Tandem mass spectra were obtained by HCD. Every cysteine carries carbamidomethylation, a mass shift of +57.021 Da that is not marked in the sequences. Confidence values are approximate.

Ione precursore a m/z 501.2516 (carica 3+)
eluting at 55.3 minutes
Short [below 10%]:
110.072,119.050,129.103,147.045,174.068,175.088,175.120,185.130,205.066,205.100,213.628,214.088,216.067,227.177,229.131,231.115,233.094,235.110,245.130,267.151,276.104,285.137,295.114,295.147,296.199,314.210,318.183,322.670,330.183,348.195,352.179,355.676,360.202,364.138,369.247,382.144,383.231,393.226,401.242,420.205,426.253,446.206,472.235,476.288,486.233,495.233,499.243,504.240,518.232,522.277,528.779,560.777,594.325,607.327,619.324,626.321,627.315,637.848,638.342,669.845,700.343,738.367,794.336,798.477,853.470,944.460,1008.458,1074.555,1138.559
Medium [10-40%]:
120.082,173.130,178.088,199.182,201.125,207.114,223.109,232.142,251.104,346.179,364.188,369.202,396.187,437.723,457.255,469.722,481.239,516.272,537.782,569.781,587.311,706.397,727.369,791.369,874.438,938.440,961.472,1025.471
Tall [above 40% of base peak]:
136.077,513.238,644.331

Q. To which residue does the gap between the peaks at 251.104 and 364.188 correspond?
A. The difference is 113.084, which corresponds to leucine or isoleucine (L/I), residue mass 113.084.

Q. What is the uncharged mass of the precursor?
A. 1500.733 Da [(m/z − 1.00728) × 3].

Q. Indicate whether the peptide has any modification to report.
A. Yes, record oxidation on M7.

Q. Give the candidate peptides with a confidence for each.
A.
1. YSILSFM(ox)GAFHGR (confident)

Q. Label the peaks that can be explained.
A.
110.072 imm(H)
120.082 imm(F)
136.077 imm(Y)
173.130 internal-SI-CO
175.120 y1+
199.182 internal-IL-CO
201.125 internal-SI
205.066 internal-M(ox)G
207.114 internal-SF-CO
223.109 a2+
227.177 internal-IL
232.142 y2+
233.094 b2-H2O+
235.110 internal-SF
251.104 b2+
276.104 internal-M(ox)GA
285.137 internal-FH
295.114 internal-FM(ox)
296.199 internal-SIL-H2O
314.210 internal-SIL
322.670 y6++
330.183 internal-LSF-H2O
346.179 b3-H2O+
348.195 internal-LSF
352.179 y3-NH3+
364.138 internal-SFM(ox)-H2O
364.188 b3+
369.202 y3+
382.144 internal-SFM(ox)
396.187 y7++
401.242 internal-SILS
437.723 y8-CH4SO++
469.722 y8++
481.239 y9-CH4SO++
495.233 internal-LSFM(ox)
499.243 y4-NH3+
513.238 y9++
516.272 y4+
537.782 y10-CH4SO++
560.777 y10-H2O++
569.781 y10++
587.311 y5+
594.325 y11-CH4SO++
626.321 y11++
644.331 y6+
669.845 y12++
727.369 y7-CH4SO+
791.369 y7+
874.438 y8-CH4SO+
938.440 y8+
961.472 y9-CH4SO+
1025.471 y9+
1074.555 y10-CH4SO+
1138.559 y10+

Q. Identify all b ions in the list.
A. b2 and b3.

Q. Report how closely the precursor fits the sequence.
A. The theoretical m/z is 501.2467, which gives an error of +9.7 ppm.

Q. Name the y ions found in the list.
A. y1, y2, y3, y4, y5, y6, y7, y8, y9, y10, y11 and y12.